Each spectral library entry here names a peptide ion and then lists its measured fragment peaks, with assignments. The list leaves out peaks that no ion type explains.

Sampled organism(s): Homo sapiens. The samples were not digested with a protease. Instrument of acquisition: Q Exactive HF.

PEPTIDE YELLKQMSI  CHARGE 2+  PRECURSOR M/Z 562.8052
104.05 / 3 = Imm-M;
132.10 / 15 = y1;
136.08 / 62 = Imm-Y;
201.12 / 5 = y2-H2O;
215.14 / 8 = internal EL-CO;
219.13 / 26 = y2;
242.19 / 4 = internal LK;
243.13 / 4 = internal EL;
260.11 / 4 = internal QM;
265.12 / 82 = a2;
293.11 / 85 = b2;
355.27 / 3 = internal LLK;
370.25 / 4 = internal LKQ;
388.20 / 4 = internal KQM;
406.20 / 28 = b3;
460.22 / 6 = y4-H2O;
475.23 / 8 = internal KQMS;
478.23 / 7 = y4;
483.33 / 12 = internal LLKQ;
491.29 / 3 = a4;
501.29 / 3 = internal LKQM;
519.28 / 7 = b4;
588.32 / 8 = y5-H2O;
606.33 / 49 = y5;
647.38 / 5 = b5;
701.40 / 18 = y6-H2O;
719.41 / 45 = y6;
757.43 / 5 = b6-H2O;
775.44 / 23 = b6;
814.49 / 5 = y7-H2O;
815.48 / 3 = y7-NH3;
832.50 / 100 = y7;
878.49 / 3 = a7;
906.48 / 27 = b7;
943.53 / 10 = y8-H2O;
961.54 / 28 = y8;
965.51 / 3 = a8;
975.50 / 8 = b8-H2O;
993.51 / 29 = b8
How sure: 99%

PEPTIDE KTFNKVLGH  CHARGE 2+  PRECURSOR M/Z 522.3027
110.07 / 2 = Imm-H;
156.08 / 7 = y1;
213.10 / 4 = y2;
230.15 / 1 = b2;
326.18 / 3 = y3;
425.25 / 2 = y4;
513.79 / 2 = parent-NH3++;
553.35 / 1 = y5;
619.36 / 1 = b5;
667.39 / 4 = y6;
700.42 / 1 = b6-H2O;
718.43 / 2 = b6;
814.46 / 12 = y7;
831.51 / 5 = b7;
888.53 / 8 = b8;
897.50 / 3 = y8-H2O;
915.51 / 19 = y8;
1043.60 / 100 = parent
How sure: 99%

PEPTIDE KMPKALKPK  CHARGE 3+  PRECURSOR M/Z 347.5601
101.11 / 2 = a1;
104.05 / 6 = Imm-M;
129.10 / 100 = y1-H2O;
130.09 / 4 = y1-NH3;
147.11 / 8 = y1;
201.11 / 3 = internal MP-CO;
226.16 / 54 = y2-H2O;
227.14 / 3 = y2-NH3;
229.10 / 2 = internal MP;
242.19 / 5 = internal LK;
243.12 / 11 = b2-NH3;
244.17 / 52 = y2;
260.14 / 2 = b2;
297.19 / 8 = internal PKA;
313.22 / 6 = internal KAL;
354.25 / 5 = y3-H2O;
357.20 / 6 = b3;
372.26 / 16 = y3;
410.28 / 10 = internal PKAL;
428.23 / 8 = internal MPKA;
441.32 / 9 = internal KALK;
467.34 / 2 = y4-H2O;
468.27 / 4 = b4-NH3;
485.35 / 15 = y4;
538.37 / 18 = internal PKALK;
539.30 / 7 = b5-NH3;
556.38 / 39 = y5;
635.43 / 4 = internal PKALKP;
667.45 / 4 = y6-NH3;
669.41 / 4 = b6;
684.48 / 32 = y6;
764.51 / 3 = y7-NH3;
781.53 / 54 = y7;
894.56 / 3 = b8;
912.57 / 15 = y8
How sure: 99%

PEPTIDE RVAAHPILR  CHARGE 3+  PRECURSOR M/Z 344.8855
110.07 / 49 = Imm-H;
112.09 / 1 = Imm-R-NH3;
158.09 / 2 = y1-NH3;
175.12 / 13 = y1;
183.15 / 14 = internal PI-CO;
211.14 / 7 = internal PI;
239.15 / 1 = b2-NH3;
256.18 / 1 = b2;
271.18 / 7 = y2-NH3;
288.20 / 19 = y2;
299.22 / 2 = a3;
310.19 / 2 = b3-NH3;
324.23 / 2 = internal PIL;
327.21 / 8 = b3;
370.26 / 38 = a4;
381.23 / 4 = b4-NH3;
384.26 / 2 = y3-NH3;
398.25 / 67 = b4;
401.29 / 34 = y3;
480.33 / 1 = y4-H2O;
481.31 / 6 = y4-NH3;
498.34 / 100 = y4;
507.32 / 34 = a5;
518.28 / 2 = b5-NH3;
535.31 / 26 = b5;
635.40 / 3 = y5;
777.48 / 2 = y7;
1032.64 / 7 = parent
How sure: 99%

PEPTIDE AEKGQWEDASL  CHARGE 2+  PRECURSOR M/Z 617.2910
102.06 / 4 = Imm-E;
132.10 / 28 = y1;
159.09 / 10 = Imm-W;
173.09 / 8 = a2;
187.07 / 4 = internal DA;
201.09 / 10 = b2;
201.12 / 9 = y2-H2O;
219.13 / 65 = y2;
274.10 / 5 = internal DAS;
290.17 / 4 = y3;
316.13 / 4 = internal WE;
329.18 / 3 = b3;
386.20 / 4 = b4;
387.19 / 6 = y4-H2O;
415.20 / 3 = b7++;
431.16 / 4 = internal WED;
496.25 / 4 = b5-H2O;
502.20 / 4 = internal WEDA;
514.26 / 22 = b5;
516.23 / 4 = y5-H2O;
534.24 / 4 = y5;
700.34 / 22 = b6;
720.32 / 6 = y6;
812.36 / 3 = b7-NH3;
829.39 / 24 = b7;
926.40 / 7 = b8-H2O;
944.41 / 100 = b8;
987.46 / 21 = a9;
997.44 / 15 = b9-H2O;
1015.45 / 84 = b9;
1033.50 / 20 = y9;
1084.47 / 26 = b10-H2O;
1102.48 / 51 = b10;
1162.55 / 3 = y10
How sure: 99%